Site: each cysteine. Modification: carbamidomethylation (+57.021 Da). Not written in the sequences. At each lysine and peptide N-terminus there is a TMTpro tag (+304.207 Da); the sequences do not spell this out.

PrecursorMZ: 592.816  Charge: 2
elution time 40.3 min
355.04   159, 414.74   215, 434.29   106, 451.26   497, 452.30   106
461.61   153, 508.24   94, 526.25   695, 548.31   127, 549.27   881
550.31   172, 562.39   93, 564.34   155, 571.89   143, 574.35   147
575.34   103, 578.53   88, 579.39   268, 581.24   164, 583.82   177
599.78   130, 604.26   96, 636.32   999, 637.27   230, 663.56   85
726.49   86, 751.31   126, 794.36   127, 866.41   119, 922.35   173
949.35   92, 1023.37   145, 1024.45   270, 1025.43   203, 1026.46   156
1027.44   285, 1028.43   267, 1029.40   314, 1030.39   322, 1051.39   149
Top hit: EDLGFSGR (90%)
Mods: only the fixed ones; Molecular formula: C45[13C]7H82N12[15N]2O17; Theoretical neutral mass: 1183.6158 Da; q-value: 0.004; Source protein: Prosaposin receptor GPR37 (GPR37, O15354); Protein positions: 406-413; Species: Homo sapiens; Observed mass: 1183.617 Da; Order not shown by the fragments: L3-F5, S6-R8
Fragment matches: y6 636.32; y7 751.31; b1 434.29; b2 549.27; b5 866.41; precursor-H2O(2+) 583.82; b2 M+1 550.31; y6 M+1 637.27

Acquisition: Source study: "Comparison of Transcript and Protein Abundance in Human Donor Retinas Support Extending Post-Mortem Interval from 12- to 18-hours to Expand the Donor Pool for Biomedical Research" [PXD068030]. The origin of the sample is Homo sapiens. Sample details: material: retina (macular punch inferior to fovea); mixed in multiplex: post-mortem interval 12 h and 18 h, 7 donors; fraction: high pH fraction 20% acetonitrile. Digestion protease: trypsin. Note that the data were acquired on Orbitrap Eclipse with CID fragmentation. Expect fragment mass errors of up to 0.5 m/z.